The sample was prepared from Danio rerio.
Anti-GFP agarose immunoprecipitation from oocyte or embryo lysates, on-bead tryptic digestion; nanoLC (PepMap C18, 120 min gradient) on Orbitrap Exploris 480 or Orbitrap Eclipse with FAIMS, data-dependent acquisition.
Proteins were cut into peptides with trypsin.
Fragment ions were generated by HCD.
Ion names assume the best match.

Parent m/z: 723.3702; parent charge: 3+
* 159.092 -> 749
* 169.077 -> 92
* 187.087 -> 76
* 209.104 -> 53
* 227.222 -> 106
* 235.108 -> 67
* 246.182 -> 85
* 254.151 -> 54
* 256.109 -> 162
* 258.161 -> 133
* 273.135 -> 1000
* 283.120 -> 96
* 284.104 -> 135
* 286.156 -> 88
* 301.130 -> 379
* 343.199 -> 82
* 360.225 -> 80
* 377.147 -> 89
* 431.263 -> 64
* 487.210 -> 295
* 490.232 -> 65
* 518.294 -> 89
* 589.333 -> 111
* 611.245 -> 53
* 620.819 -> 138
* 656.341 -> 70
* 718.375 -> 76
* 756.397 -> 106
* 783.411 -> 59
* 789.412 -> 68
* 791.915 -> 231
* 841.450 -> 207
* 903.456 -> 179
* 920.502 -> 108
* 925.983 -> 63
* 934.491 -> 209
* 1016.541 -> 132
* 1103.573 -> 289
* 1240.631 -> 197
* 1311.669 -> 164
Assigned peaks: y2 +VK 246.18, y3 +N 360.23, y4 +A 431.26, y5 +S 518.29, y6 +A 589.33, y7 +E 718.38, y8 +A 789.41, y9 +N 903.46, y10 +I 1016.54, y11 +S 1103.57, y12 +H 1240.63, y12 2+ 620.82, y13 +A 1311.67, y13 2+ 656.34, y15 2+ +SI 756.40, y16 2+ +A 791.92, y17 2+ +V 841.45, y18 2+ +W 934.49, b2 +NW 301.13, b3 +W 487.21, y3-NH3 343.20, y18-NH3 2+ 925.98, b2-H2O 283.12, b2-NH3 284.10, a2 273.14, int AH 209.10, int WV-CO 258.16, int WV 286.16, immonium W 159.09
First choice: NWWVASIAHSINAEASANVK
How sure: 0.99
Calculated monoisotopic mass: 2167.0811 Da
Mass error: +3.6 ppm
Matched intensity: 86%
Backbone bonds with an ion: 16 of 19
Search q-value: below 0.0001
Measured neutral mass: 2167.089 Da
Residues the ladder does not order: N1-W2, S6-I7, V19-K20